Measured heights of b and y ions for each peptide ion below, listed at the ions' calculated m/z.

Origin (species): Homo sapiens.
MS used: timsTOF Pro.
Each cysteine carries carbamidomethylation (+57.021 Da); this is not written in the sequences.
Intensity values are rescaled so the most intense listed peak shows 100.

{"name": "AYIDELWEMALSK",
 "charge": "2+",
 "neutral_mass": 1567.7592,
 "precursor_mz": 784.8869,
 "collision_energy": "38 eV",
 "mz_values": [418.27, 678.35, 705.35, 864.43, 977.51, 1221.58, 1222.54],
 "intensity_values": [87.4, 96.5, 97.7, 100.0, 79.3, 57.5, 55.2],
 "annotation": ["y4", "y6", "b6", "y7", "y8", "y10", "b10"]}

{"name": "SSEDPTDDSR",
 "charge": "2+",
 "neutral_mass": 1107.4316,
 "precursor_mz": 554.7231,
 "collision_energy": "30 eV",
 "mz_values": [262.15, 377.18, 419.14, 492.20, 593.25, 690.31, 805.33, 934.37],
 "intensity_values": [44.2, 56.3, 20.4, 60.2, 19.3, 100.0, 10.5, 67.4],
 "annotation": ["y2", "y3", "b4", "y4", "y5", "y6", "y7", "y8"]}

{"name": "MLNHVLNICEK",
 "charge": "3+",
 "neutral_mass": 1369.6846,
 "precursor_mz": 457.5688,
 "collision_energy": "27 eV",
 "mz_values": [298.15, 359.17, 436.19, 496.23, 506.77, 549.27, 563.79, 595.30, 620.33, 663.31, 708.39, 776.40, 875.47, 1012.52],
 "intensity_values": [62.9, 41.1, 72.1, 91.9, 71.6, 48.7, 40.6, 29.4, 62.9, 100.0, 43.7, 81.2, 51.3, 41.6],
 "annotation": ["b5^2+", "b3", "y3", "b4", "y8^2+", "y4", "y9^2+", "b5", "y10^2+", "y5", "b6", "y6", "y7", "y8"]}

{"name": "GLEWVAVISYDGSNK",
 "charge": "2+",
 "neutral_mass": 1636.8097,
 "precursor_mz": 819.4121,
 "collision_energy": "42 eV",
 "mz_values": [300.16, 348.19, 405.21, 486.23, 520.24, 585.30, 656.34, 683.30, 755.41, 770.33, 883.42, 982.48, 1053.52, 1152.59, 1233.61, 1338.67],
 "intensity_values": [46.0, 50.7, 100.0, 43.7, 11.7, 31.0, 32.4, 35.7, 26.8, 50.7, 89.2, 58.2, 82.6, 47.9, 4.7, 16.4],
 "annotation": ["b3", "y3", "y4", "b4", "y5", "b5", "b6", "y6", "b7", "y7", "y8", "y9", "y10", "y11", "b11", "y12"]}

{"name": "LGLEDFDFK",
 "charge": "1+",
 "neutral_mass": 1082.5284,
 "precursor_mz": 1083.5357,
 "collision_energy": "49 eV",
 "mz_values": [556.28, 671.30, 800.35, 913.43, 937.43, 970.45],
 "intensity_values": [100.0, 82.7, 7.2, 82.0, 87.8, 69.0],
 "annotation": ["y4", "y5", "y6", "y7", "b8", "y8"]}

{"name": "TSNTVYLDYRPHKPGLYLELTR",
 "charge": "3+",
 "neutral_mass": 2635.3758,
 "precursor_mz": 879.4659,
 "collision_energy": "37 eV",
 "mz_values": [389.25, 503.25, 788.40, 894.42, 929.50, 964.55, 986.04, 1060.05, 1061.60, 1067.58, 1117.11, 1167.63],
 "intensity_values": [61.8, 50.9, 54.5, 60.9, 49.1, 57.3, 67.3, 100.0, 90.0, 100.0, 46.4, 77.3],
 "annotation": ["y3", "b5", "b13^2+", "b8", "y15^2+", "y8", "y16^2+", "b18^2+", "y9", "y17^2+", "y18^2+", "y19^2+"]}

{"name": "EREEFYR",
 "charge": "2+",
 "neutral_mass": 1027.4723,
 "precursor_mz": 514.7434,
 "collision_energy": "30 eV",
 "mz_values": [415.19, 485.25, 544.24, 614.29, 691.30, 743.34, 854.37],
 "intensity_values": [51.5, 76.0, 100.0, 41.9, 66.5, 89.8, 57.5],
 "annotation": ["b3", "y3", "b4", "y4", "b5", "y5", "b6"]}

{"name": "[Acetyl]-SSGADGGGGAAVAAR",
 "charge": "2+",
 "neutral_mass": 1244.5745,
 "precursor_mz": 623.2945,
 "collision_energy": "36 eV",
 "mz_values": [274.10, 317.19, 345.14, 416.26, 487.30, 558.34, 615.36, 631.23, 672.38, 688.25, 729.40, 786.42, 901.45, 972.49],
 "intensity_values": [86.4, 81.1, 36.4, 94.7, 76.5, 65.1, 73.5, 72.7, 44.7, 44.7, 75.0, 46.2, 100.0, 50.8],
 "annotation": ["b3", "y3", "b4", "y4", "y5", "y6", "y7", "b8", "y8", "b9", "y9", "y10", "y11", "y12"]}